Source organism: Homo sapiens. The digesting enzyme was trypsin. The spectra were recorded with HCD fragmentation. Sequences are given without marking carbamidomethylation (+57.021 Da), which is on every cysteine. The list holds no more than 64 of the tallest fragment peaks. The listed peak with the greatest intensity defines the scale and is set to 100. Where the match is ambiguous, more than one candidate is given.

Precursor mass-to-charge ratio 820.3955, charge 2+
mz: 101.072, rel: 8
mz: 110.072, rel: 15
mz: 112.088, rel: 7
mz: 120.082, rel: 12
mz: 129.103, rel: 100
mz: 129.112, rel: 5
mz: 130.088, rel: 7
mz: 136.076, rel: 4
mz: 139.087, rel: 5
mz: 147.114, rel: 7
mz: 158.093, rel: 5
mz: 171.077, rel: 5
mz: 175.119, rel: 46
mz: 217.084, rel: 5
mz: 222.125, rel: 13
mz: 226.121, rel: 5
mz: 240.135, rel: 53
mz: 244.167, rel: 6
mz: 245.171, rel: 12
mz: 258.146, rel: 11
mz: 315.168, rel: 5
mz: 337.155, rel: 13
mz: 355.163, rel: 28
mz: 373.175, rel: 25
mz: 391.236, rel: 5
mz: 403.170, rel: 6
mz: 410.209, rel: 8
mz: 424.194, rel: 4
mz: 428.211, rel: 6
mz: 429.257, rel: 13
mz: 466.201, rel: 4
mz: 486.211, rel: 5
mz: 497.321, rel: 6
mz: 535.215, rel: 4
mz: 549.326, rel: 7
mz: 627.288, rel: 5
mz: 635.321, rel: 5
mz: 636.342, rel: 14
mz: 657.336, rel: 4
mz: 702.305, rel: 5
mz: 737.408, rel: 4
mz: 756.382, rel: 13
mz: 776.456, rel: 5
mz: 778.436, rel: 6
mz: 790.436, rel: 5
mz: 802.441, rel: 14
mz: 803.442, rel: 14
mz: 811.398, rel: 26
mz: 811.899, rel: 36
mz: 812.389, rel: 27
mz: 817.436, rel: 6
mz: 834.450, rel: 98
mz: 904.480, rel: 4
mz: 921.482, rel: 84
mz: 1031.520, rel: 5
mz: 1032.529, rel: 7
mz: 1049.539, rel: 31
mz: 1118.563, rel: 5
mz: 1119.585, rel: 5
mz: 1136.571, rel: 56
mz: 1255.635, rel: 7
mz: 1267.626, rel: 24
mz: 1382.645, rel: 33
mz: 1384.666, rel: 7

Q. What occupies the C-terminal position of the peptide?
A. R, arginine.

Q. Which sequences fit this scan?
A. EKDMSQSPTSNFIR
Match probability: 99%
Lower-ranked matches: none

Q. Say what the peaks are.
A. 101.07 Imm-Q, 112.09 Imm-R-NH3, 120.08 Imm-F, 129.11 Imm-R, 158.09 y1-NH3, 175.12 y1, 240.14 b2-H2O, 258.15 b2, 355.16 b3-H2O, 373.18 b3, 486.21 b4-H2O, 636.34 y5, 811.40 precursor-H2O^2, 811.90 precursor-H2O^2 13C, 834.45 y7, 921.48 y8, 1031.52 y9-H2O, 1049.54 y9, 1118.56 y10-H2O, 1136.57 y10, 1267.63 y11, 1382.65 y12

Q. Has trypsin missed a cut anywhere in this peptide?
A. 1, after K2.

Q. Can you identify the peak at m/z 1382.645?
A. At m/z 1382.645: y12, corresponding to the last 12 residues (DMSQSPTSNFIR), charge 1+.

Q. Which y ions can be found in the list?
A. y1, y5, y7, y8, y9, y10, y11 and y12.